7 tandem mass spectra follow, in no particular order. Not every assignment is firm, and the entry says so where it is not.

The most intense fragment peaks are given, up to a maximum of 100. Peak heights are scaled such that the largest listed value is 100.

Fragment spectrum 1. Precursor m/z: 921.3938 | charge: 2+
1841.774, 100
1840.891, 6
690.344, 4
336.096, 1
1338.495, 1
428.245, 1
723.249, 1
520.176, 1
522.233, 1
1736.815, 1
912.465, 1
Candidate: M(+15.99)FSEAD(-18.01)AC(+57.02)ELWIDEK, 15% / M(+15.99)FS(-18.01)EADAC(+57.02)ELWIDEK, 10% / M(+15.99)FSEADAC(+57.02)E(-18.01)LWIDEK, 5% / M(+15.99)FSE(-18.01)ADAC(+57.02)ELWIDEK, 5%
Localization is not certain.
Assigned peaks (first sequence): 690.344: y5 | 1338.495: b11 | 1841.774: parent

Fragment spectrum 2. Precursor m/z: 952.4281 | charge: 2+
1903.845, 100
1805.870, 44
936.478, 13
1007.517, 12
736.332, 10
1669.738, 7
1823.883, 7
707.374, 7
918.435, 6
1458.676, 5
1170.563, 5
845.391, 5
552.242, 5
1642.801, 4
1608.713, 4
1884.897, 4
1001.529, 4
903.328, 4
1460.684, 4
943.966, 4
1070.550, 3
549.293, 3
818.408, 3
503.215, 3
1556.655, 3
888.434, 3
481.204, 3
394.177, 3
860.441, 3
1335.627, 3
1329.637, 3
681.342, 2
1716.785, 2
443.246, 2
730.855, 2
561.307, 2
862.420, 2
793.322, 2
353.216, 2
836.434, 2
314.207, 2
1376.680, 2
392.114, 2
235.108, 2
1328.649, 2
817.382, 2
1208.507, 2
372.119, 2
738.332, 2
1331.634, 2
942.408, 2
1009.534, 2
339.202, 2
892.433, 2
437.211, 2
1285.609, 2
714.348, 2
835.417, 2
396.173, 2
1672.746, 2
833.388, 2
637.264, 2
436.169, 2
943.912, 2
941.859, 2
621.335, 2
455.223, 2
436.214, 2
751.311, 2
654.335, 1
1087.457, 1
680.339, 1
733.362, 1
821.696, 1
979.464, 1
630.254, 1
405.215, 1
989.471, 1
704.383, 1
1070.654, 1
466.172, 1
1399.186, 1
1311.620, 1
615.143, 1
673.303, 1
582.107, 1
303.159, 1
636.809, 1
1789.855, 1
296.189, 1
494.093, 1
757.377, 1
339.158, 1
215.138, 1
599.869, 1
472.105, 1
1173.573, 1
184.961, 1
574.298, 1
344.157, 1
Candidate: YALGFQHALS(+79.97)PSASSC(+57.02)K, 98%
Assigned peaks: 394.177: y3 | 481.204: y4 | 552.242: y5 | 736.332: y7 | 903.328: y8 | 1087.457: y10 | 1556.655: y14 | 1669.738: y15 | 235.108: b2 | 405.215: b4 | 680.339: b6 | 888.434: b8 | 1001.529: b9 | 918.435: y9-H3PO4 | 989.471: y10-H3PO4 | 1458.676: y14-H3PO4 | 1642.801: y16-H3PO4 | 436.214: b8-NH3²⁺ | 1070.550: b10-H3PO4 | 860.441: a8 | 943.912: parent-NH3²⁺ | 1903.845: parent

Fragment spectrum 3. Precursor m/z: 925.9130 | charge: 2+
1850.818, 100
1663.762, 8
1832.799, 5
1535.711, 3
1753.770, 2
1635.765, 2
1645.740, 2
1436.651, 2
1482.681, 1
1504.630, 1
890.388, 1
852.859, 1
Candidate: PPAAADTHEAGDQNEAEK, 60%
Assigned peaks: 1753.770: y17 | 890.388: b9 | 1504.630: b15 | 852.859: b17²⁺ | 1850.818: parent

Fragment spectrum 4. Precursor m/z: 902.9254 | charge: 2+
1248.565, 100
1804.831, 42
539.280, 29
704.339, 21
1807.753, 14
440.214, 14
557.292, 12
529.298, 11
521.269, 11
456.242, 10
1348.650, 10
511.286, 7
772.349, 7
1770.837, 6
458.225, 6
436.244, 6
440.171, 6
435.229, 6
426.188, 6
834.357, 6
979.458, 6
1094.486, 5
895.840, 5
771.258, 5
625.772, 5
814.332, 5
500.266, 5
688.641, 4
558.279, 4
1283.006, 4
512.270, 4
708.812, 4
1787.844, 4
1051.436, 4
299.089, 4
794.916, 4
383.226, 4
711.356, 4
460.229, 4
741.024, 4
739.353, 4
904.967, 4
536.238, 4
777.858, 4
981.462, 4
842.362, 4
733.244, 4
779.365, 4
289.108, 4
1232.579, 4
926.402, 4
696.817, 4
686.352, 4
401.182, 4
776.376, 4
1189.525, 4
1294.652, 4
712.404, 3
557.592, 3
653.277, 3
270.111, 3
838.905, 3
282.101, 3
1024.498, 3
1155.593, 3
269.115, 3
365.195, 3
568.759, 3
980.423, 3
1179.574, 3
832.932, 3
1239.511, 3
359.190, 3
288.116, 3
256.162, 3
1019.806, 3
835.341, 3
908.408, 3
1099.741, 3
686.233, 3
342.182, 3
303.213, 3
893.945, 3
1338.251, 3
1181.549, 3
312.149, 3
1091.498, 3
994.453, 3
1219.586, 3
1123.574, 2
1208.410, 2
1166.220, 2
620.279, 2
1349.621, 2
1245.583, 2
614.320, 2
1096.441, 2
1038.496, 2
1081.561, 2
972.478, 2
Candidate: GLGTEVPGN(+0.98)FQGPDPYR, 65% / GLGTEVPGNFQ(+0.98)GPDPYR, 5%
Localization is not certain.
Assigned peaks (first sequence): 435.229: y3 | 704.339: y6 | 979.458: y8 | 1094.486: y9 | 1248.565: y11 | 458.225: b5 | 557.292: b6 | 711.356: b8 | 440.214: b5-H2O | 539.280: b6-H2O | 529.298: a6 | 288.116: int. GTE

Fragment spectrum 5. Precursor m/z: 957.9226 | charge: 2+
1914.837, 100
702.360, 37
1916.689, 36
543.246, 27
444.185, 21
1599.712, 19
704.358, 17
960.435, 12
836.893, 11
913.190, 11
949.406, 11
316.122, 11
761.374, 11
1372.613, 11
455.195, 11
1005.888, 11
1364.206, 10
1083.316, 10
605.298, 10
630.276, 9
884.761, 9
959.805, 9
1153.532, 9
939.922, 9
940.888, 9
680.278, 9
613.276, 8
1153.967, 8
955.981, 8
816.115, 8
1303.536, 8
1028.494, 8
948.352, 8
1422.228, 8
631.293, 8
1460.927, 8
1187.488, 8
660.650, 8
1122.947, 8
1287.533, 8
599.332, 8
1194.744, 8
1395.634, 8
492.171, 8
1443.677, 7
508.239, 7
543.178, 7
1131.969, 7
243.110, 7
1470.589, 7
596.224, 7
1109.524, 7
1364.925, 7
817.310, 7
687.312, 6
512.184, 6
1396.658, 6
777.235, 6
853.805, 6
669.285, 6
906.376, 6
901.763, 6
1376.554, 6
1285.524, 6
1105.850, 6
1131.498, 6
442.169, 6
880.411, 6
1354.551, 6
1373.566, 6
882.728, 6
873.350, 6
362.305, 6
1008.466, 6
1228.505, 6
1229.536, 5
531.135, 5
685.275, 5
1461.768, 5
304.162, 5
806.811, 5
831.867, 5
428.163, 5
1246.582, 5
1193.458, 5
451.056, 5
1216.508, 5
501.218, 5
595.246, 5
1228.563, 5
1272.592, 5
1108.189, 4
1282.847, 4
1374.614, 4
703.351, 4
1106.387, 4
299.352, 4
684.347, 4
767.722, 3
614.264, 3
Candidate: NSNQVSGPN(+0.98)GPC(+57.02)PPGFER, 40%
Assigned peaks: 304.162: y2 | 605.298: y5 | 702.360: y6 | 1131.498: y10 | 1228.563: y11 | 1372.613: y13 | 1599.712: y15 | 316.122: b3 | 444.185: b4 | 543.246: b5 | 630.276: b6 | 687.312: b7 | 684.347: y6-H2O | 669.285: b7-H2O | 949.406: parent-NH3²⁺ | 1914.837: parent

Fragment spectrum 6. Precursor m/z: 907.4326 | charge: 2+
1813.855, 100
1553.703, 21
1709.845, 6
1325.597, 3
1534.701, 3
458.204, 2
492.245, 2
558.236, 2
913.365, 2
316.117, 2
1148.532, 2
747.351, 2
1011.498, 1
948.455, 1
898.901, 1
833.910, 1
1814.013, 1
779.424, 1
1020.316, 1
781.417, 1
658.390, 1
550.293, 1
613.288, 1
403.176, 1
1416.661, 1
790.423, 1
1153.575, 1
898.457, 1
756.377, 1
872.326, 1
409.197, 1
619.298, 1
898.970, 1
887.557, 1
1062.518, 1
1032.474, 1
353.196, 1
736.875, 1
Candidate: FIHGPNLYC(+57.02)YSSIDK, 85%
Assigned peaks: 1148.532: y9 | 1416.661: y12 | 1553.703: y13 | 833.910: y14²⁺ | 779.424: b7 | 1534.701: b13-H2O | 898.901: parent-NH3²⁺

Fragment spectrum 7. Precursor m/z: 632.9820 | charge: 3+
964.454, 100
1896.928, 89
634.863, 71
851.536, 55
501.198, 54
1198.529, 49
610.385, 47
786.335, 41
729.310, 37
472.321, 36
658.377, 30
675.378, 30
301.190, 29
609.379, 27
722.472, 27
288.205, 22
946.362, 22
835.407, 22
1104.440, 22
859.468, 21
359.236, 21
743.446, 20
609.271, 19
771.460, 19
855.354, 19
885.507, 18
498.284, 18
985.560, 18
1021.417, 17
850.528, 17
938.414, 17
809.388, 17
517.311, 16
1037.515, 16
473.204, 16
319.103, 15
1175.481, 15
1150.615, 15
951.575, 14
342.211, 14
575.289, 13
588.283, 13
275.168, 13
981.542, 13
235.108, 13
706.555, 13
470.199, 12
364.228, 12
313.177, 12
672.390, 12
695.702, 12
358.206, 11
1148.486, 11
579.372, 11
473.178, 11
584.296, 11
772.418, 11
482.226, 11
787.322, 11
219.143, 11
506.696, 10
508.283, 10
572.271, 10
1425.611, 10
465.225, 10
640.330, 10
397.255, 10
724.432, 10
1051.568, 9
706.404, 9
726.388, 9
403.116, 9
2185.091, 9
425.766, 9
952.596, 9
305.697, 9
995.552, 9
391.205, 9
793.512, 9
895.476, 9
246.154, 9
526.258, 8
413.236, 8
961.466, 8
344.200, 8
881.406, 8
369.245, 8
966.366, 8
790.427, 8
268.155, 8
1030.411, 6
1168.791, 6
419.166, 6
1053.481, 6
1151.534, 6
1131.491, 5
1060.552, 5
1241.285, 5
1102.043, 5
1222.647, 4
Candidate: M(+15.99)E(-18.01)EIVEGC(+57.02)TGALHILAR, 30% / M(+15.99)EE(-18.01)IVEGC(+57.02)TGALHILAR, 30% / M(+15.99)EEIVE(-18.01)GC(+57.02)TGALHILAR, 20% / M(+15.99)EEIVEGC(+57.02)T(-18.01)GALHILAR, 5%
Localization is not certain.
Assigned peaks (first sequence): 246.154: y2 | 359.236: y3 | 472.321: y4 | 609.379: y5 | 722.472: y6 | 793.512: y7 | 397.255: y7²⁺ | 850.528: y8 | 425.766: y8²⁺ | 951.575: y9 | 501.198: b4 | 729.310: b6 | 786.335: b7 | 946.362: b8 | 1104.440: b10 | 1175.481: b11 | 1425.611: b13 | 342.211: y3-NH3 | 1150.615: y11-H2O | 640.330: y12-H2O²⁺ | 473.204: a4 | 1896.928: parent

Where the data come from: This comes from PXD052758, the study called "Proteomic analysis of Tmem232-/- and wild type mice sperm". Source organism: Mus musculus. The enzyme used for digestion was trypsin. MS used: timsTOF Pro. The software merged each recognised isotope cluster into one peak at charge 1.